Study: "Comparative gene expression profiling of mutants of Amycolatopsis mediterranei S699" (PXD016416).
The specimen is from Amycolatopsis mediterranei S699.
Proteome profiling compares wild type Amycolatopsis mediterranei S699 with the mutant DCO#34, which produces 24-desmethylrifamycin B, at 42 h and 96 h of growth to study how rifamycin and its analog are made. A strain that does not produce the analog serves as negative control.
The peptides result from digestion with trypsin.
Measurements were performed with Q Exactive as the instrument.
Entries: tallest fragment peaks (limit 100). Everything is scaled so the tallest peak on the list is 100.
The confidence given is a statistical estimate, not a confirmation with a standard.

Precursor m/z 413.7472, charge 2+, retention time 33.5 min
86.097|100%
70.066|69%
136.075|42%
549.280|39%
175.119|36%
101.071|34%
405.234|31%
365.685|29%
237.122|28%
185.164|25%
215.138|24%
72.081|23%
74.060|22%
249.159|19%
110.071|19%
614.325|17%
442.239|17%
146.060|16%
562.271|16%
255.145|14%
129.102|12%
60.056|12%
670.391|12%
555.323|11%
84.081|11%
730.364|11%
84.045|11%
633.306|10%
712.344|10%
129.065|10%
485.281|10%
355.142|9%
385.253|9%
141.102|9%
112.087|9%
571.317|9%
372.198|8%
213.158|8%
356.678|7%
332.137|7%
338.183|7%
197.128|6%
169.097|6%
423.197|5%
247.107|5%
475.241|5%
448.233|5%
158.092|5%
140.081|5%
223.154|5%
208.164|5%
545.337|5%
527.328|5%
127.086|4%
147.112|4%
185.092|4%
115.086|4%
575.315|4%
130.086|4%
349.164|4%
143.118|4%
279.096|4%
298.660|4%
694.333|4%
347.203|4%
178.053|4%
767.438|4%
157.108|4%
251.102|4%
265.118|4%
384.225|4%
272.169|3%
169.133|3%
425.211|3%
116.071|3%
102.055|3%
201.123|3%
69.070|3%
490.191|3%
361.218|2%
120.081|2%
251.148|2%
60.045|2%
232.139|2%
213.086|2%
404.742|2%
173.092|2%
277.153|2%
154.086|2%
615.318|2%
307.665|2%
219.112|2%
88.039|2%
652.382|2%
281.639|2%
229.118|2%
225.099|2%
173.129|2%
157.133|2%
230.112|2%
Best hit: RVGELPR
Posterior probability: 0.98
Calculated mass: 825.4821 Da; Error: -2.7 ppm; Explained intensity: 37%; From protein: Homogentisate 1,2-dioxygenase (RAM_00795, A0A9R0U5L6); Protein's organism: Amycolatopsis mediterranei; Neutral mass: 825.480 Da
Peak labels: 70.07 P immonium | 72.08 V immonium | 84.05 E-H2O immonium | 86.10 L/I immonium | 102.06 E immonium | 112.09 R-NH3 immonium | 157.11 y1-H2O | 158.09 y1-NH3 | 175.12 y1 | 255.15 y2-NH3 | 272.17 y2 | 277.15 y5-H2O(2+) | 385.25 y3 | 404.74 precursor-H2O(2+) | 405.23 precursor-NH3(2+) | 425.21 b4-NH3 | 442.24 b4 | 527.33 a5 | 555.32 b5 | 571.32 y5 | 652.38 b6 | 670.39 y6